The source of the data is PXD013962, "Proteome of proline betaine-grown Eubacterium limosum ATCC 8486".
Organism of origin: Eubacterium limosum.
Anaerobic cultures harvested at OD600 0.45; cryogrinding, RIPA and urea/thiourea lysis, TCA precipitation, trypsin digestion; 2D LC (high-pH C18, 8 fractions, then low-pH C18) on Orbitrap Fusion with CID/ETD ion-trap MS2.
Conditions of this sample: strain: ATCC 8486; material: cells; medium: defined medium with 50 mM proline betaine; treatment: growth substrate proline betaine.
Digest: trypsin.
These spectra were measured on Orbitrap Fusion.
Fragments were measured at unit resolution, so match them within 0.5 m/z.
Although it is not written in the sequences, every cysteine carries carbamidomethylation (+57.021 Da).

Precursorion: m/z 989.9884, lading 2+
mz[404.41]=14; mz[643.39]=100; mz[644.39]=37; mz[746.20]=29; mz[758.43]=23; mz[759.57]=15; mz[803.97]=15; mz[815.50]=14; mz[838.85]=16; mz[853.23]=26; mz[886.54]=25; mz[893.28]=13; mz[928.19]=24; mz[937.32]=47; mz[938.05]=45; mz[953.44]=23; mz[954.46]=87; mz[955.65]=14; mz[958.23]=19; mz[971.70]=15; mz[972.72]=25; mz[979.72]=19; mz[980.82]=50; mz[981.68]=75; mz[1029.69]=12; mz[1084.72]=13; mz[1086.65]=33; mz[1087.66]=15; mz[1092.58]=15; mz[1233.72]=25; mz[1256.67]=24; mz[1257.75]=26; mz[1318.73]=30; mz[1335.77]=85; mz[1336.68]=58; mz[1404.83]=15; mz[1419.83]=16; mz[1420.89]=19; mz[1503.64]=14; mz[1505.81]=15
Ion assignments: 815.50 y7+ | 1029.69 y9+ +TL | 1086.65 y10+ +G | 1233.72 y11+ +F | 1404.83 y13+ +GN | 1505.81 y14+ +T | 803.97 y15++ +T | 954.46 y18++ +EDG | 746.20 b8+ | 893.28 b9+ +F | 1503.64 b15-NH3+ | 980.82 precursor-H2O++ | 1087.66 y10+ M+1
Shortlist:
1) AEDGTTGNFGTLDQIQALK - 0.99
Mods: none; Elemental formula: C84H135N23O32; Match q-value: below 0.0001; Observed mass: 1977.962 Da; Order not fixed by the main ion series: E2-G4, G7-N8, T11-L12, D13-K19